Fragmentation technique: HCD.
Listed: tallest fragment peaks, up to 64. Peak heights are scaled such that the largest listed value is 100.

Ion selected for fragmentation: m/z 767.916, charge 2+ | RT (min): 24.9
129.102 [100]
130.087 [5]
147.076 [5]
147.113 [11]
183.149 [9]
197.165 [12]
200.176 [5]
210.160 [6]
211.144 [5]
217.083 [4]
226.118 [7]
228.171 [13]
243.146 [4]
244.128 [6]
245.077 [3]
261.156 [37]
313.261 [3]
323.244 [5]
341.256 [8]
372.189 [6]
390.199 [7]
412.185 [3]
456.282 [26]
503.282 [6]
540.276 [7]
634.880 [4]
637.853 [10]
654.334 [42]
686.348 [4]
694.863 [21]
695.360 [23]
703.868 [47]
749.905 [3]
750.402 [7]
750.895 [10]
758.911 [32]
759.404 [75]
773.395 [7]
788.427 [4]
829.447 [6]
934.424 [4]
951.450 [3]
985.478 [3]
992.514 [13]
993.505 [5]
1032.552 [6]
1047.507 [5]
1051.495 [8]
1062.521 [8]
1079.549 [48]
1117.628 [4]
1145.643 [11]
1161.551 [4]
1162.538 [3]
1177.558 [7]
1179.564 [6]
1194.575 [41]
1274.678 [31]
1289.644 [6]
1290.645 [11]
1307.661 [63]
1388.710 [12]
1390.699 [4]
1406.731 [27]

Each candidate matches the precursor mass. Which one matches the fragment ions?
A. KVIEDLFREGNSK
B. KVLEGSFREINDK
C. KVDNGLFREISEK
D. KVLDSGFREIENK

Selected: D, KVLDSGFREIENK. b and y ions matched in the spectrum: 10 for A, 10 for B, 8 for C and 21 for D.

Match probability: 99%
Fragment matches:
129.102 → y1-H2O
130.087 → y1-NH3
147.113 → y1
200.176 → a2
210.160 → b2-H2O
211.144 → b2-NH3
228.171 → b2
243.146 → y2-H2O
244.128 → y2-NH3
261.156 → y2
313.261 → a3
323.244 → b3-H2O
341.256 → b3
372.189 → y3-H2O
390.199 → y3
456.282 → b4
503.282 → y4
540.276 → y9++
654.334 → y11++
686.348 → b12-NH3++
694.863 → b12++
695.360 → y12-NH3++
703.868 → y12++
758.911 → p-H2O++
759.404 → p-NH3++
788.427 → y6
992.514 → y8
1032.552 → b9
1062.521 → y9-NH3
1079.549 → y9
1145.643 → b10
1177.558 → y10-NH3
1194.575 → y10
1274.678 → b11
1289.644 → y11-H2O
1290.645 → y11-NH3
1307.661 → y11
1388.710 → b12
1406.731 → y12